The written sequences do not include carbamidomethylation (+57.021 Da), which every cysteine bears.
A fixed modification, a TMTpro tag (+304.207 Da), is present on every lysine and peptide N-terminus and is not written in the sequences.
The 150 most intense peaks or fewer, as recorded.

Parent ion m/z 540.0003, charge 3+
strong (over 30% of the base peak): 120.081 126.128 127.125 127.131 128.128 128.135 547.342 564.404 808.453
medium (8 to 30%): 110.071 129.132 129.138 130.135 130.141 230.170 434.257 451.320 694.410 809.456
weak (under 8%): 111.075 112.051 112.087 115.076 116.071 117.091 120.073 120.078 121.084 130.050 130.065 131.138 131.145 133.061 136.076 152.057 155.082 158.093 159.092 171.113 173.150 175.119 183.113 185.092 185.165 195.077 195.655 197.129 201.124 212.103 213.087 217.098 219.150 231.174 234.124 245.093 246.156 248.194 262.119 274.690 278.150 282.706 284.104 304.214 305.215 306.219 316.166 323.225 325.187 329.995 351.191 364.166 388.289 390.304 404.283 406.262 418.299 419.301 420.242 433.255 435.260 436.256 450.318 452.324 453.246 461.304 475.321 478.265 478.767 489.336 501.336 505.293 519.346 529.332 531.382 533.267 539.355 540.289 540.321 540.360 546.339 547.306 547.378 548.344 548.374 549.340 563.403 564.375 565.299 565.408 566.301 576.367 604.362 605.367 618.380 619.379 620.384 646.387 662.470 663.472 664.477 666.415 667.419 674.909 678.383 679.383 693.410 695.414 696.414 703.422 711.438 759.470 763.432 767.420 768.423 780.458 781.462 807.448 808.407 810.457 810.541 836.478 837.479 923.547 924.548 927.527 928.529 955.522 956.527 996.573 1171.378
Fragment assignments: 120.081 [imm(F)], 121.084 [imm(F) isotope], 126.128 [reporter ion], 127.125 [reporter ion], 127.131 [reporter ion], 128.128 [reporter ion], 128.135 [reporter ion], 129.132 [reporter ion], 129.138 [reporter ion], 130.135 [reporter ion], 130.141 [reporter ion], 131.138 [reporter ion], 131.145 [reporter ion], 234.124 [int(FN-CO)], 262.119 [int(FN)], 282.706 [y2++], 305.215 [intact tag], 306.219 [intact tag isotope], 406.262 [a1+], 434.257 [b1+], 435.260 [b1+ isotope], 451.320 [y1+], 452.324 [y1+ isotope], 519.346 [a2+], 529.332 [b2-H2O+], 547.342 [b2+], 547.378 [y2-NH3+], 548.344 [b2+ isotope], 564.404 [y2+], 565.408 [y2+ isotope], 663.472 [y3+], 664.477 [y3+ isotope], 666.415 [a3+], 667.419 [a3+ isotope], 694.410 [b3+], 695.414 [b3+ isotope], 696.414 [b3+ 2nd isotope], 780.458 [a4+], 781.462 [a4+ isotope], 808.453 [b4+], 809.456 [b4+ isotope], 810.457 [b4+ 2nd isotope], 810.541 [y4+], 927.527 [a5+], 928.529 [a5+ isotope], 955.522 [b5+], 956.527 [b5+ isotope]
Suggested sequence: EIFNFVLK
Confidence: confident, 99%
Alternatives: n/a
Formula: C66[13C]14H126N12[15N]4O18
Monoisotopic mass: 1616.9787 Da
Protein match: DNA-dependent protein kinase catalytic subunit (PRKDC, P78527)

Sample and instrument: Material from Homo sapiens was analysed. Enzymatic digestion was performed using trypsin. The measurements used Orbitrap Exploris 480 as the mass spectrometer and HCD for fragmentation.